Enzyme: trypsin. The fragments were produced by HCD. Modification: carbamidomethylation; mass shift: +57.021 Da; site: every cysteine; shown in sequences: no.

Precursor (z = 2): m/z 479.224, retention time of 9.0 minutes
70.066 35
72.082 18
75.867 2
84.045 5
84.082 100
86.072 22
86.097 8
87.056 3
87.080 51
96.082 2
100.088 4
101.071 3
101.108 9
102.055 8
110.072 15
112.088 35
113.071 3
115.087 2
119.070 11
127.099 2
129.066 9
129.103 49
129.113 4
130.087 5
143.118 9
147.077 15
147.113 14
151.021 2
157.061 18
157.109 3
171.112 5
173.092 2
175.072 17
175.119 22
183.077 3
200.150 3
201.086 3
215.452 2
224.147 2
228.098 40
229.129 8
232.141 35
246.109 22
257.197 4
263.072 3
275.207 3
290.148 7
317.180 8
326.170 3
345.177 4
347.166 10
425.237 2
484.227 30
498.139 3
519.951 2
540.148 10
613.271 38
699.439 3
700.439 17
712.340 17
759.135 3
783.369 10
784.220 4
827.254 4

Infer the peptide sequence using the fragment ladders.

With a charge of 2+, the precursor at m/z 479.224 amounts to 956.433 Da as a neutral molecule.

Here is the y series, read from the C-terminus and starting from water plus a proton (19.018):
y1 175.119: +156.101 = R
y2 232.141: +57.022 = G
y3 347.166: +115.025 = D
y4 484.227: +137.061 = H
y5 613.271: +129.044 = E
y6 712.340: +99.069 = V
y7 783.369: +71.029 = A
The last y ion falls 174.07 short of MH+, which corresponds to a gap consistent with S + S

b series, read from the N-terminus, starting from a proton (1.007):
b2 175.072: +174.065 = a gap consistent with S + S
b3 246.109: +71.037 = A
b4 345.177: +99.068 = V

The steps fix {174.065}AVEHDGR, where a mass stands for residues that they leave open.

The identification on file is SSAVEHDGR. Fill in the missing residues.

Gap 174.065 -> SS (174.064)
Its calculated mass is 956.431 Da, and the precursor gives 956.433.

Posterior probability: 99%
Ion assignments: 72.082 [immonium V]; 84.045 [immonium E-H2O]; 102.055 [immonium E]; 110.072 [immonium H]; 112.088 [immonium R-NH3]; 129.113 [immonium R]; 147.077 [a2]; 157.061 [b2-H2O]; 157.109 [y1-H2O]; 175.072 [b2]; 175.119 [y1]; 228.098 [b3-H2O]; 232.141 [y2]; 246.109 [b3]; 317.180 [a4]; 345.177 [b4]; 347.166 [y3]; 484.227 [y4]; 613.271 [y5]; 712.340 [y6]; 783.369 [y7]